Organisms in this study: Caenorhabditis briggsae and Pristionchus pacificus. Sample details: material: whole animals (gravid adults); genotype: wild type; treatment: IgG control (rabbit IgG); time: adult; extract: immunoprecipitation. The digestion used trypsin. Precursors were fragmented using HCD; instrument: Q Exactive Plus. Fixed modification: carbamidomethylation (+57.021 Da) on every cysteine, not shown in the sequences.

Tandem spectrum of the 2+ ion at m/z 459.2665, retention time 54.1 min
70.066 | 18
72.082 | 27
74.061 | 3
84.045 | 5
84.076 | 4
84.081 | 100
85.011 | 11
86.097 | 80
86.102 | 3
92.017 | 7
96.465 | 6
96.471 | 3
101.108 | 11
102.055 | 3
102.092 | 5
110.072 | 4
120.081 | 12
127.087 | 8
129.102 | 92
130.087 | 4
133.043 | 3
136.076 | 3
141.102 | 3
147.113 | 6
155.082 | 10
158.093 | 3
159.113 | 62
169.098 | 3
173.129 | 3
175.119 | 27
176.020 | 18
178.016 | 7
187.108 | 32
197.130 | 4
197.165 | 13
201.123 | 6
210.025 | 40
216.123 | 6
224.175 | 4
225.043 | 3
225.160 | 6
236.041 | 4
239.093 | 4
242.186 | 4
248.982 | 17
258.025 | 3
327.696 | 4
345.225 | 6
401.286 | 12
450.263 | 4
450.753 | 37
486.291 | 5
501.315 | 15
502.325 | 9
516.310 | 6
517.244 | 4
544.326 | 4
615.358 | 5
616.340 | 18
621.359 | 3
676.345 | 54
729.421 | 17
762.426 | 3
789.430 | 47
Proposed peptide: KLCDLLR
Chance of being right: 99%
Monoisotopic mass: 916.5164 Da
Precursor error: +2.2 ppm
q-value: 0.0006
Measured neutral mass: 916.518 Da
Ions assigned: 84.081 -> imm K-NH3, 86.097 -> imm L/I, 676.345 -> y5, 789.430 -> y6, 450.753 -> precursor-NH3(2+), 175.119 -> y1, 401.286 -> y3, 101.108 -> a1, 516.310 -> y4, 225.160 -> b2-NH3, 242.186 -> b2, 224.175 -> b2-H2O, 517.244 -> b4, 450.263 -> precursor-H2O(2+), 133.043 -> imm C(cam), 158.093 -> y1-NH3